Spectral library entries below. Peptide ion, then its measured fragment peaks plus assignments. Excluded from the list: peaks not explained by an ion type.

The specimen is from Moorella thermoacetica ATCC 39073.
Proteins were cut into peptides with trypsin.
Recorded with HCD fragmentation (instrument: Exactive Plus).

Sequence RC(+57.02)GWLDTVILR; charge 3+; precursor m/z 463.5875
159.0912 19 imm. W
173.1281 18 internal TV-CO
175.1185 47 y1
189.0868 8 internal DT-CO
201.1228 10 internal TV
217.0810 7 internal DT
229.1176 10 internal LD
271.1748 14 y2-NH3
280.6231 19 b4++
288.2021 28 y2
317.1382 7 b2
374.1593 22 b3
401.2859 100 y3
500.3539 45 y4
532.2429 39 a4
560.2383 98 b4
601.4012 53 y5
645.3285 19 a5
673.3217 25 b5
698.4174 33 y6-H2O
716.4311 44 y6
788.3478 35 b6
871.3873 12 b7-H2O
889.3977 12 b7
Reliability: 99%